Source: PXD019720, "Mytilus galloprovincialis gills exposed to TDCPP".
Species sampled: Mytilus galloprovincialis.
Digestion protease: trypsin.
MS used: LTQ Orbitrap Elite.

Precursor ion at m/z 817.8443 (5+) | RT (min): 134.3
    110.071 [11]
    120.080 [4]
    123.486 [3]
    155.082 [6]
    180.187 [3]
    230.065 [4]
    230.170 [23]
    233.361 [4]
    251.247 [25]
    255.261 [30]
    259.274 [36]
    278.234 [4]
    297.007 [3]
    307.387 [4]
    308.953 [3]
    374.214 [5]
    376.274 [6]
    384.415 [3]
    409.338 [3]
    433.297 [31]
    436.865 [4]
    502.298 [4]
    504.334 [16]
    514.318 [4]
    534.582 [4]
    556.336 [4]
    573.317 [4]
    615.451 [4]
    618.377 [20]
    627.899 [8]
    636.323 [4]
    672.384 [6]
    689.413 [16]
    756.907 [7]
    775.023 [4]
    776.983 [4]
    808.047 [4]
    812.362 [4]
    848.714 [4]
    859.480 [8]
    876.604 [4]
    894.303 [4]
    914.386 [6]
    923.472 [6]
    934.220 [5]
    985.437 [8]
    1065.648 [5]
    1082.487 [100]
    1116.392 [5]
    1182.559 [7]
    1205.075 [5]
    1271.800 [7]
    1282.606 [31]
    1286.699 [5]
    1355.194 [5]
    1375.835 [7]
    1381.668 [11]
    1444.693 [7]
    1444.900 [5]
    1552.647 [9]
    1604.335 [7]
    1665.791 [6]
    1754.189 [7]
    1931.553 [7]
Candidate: [+229.1629]-SIYGNK[+229.1629]FEDENFK[+229.1629]LNHTGPGILSM[+15.9949]ANAGK[+229.1629]
Assignment confidence: 90%
Modifications: a TMT 6/10/11-plex tag on the N-terminus, a TMT 6/10/11-plex tag on K6, a TMT 6/10/11-plex tag on K13, oxidation on M24 and a TMT 6/10/11-plex tag on K29 | Molecular formula: C171[13C]16H294N42[15N]4O53S | Monoisotopic mass: 4084.1863 Da | Precursor mass error: -0.3 ppm | Backbone bonds with an ion: 7 of 28 | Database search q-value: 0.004 | Precursor neutral mass: 4084.185 Da
Peak identities:
    110.071 [11] "H immonium"
    120.080 [4] "F immonium"
    123.486 [3] "none"
    155.082 [6] "none"
    180.187 [3] "none"
    230.065 [4] "none"
    230.170 [23] "cleaved tag"
    233.361 [4] "none"
    251.247 [25] "none"
    255.261 [30] "none"
    259.274 [36] "none"
    278.234 [4] "none"
    297.007 [3] "none"
    307.387 [4] "none"
    308.953 [3] "none"
    374.214 [5] "none"
    376.274 [6] "y1"
    384.415 [3] "none"
    409.338 [3] "none"
    433.297 [31] "y2"
    436.865 [4] "none"
    502.298 [4] "none"
    504.334 [16] "y3"
    514.318 [4] "none"
    534.582 [4] "none"
    556.336 [4] "none"
    573.317 [4] "none"
    615.451 [4] "none"
    618.377 [20] "y4"
    627.899 [8] "none"
    636.323 [4] "none"
    672.384 [6] "y5-NH3"
    689.413 [16] "y5"
    756.907 [7] "b9++"
    775.023 [4] "none"
    776.983 [4] "none"
    808.047 [4] "none"
    812.362 [4] "none"
    848.714 [4] "none"
    859.480 [8] "y7-CH4SO"
    876.604 [4] "none"
    894.303 [4] "none"
    914.386 [6] "none"
    923.472 [6] "y7"
    934.220 [5] "none"
    985.437 [8] "none"
    1065.648 [5] "none"
    1082.487 [100] "none"
    1116.392 [5] "none"
    1182.559 [7] "none"
    1205.075 [5] "none"
    1271.800 [7] "none"
    1282.606 [31] "none"
    1286.699 [5] "y11-NH3"
    1355.194 [5] "none"
    1375.835 [7] "none"
    1381.668 [11] "none"
    1444.693 [7] "none"
    1444.900 [5] "none"
    1552.647 [9] "none"
    1604.335 [7] "none"
    1665.791 [6] "none"
    1754.189 [7] "none"
    1931.553 [7] "none"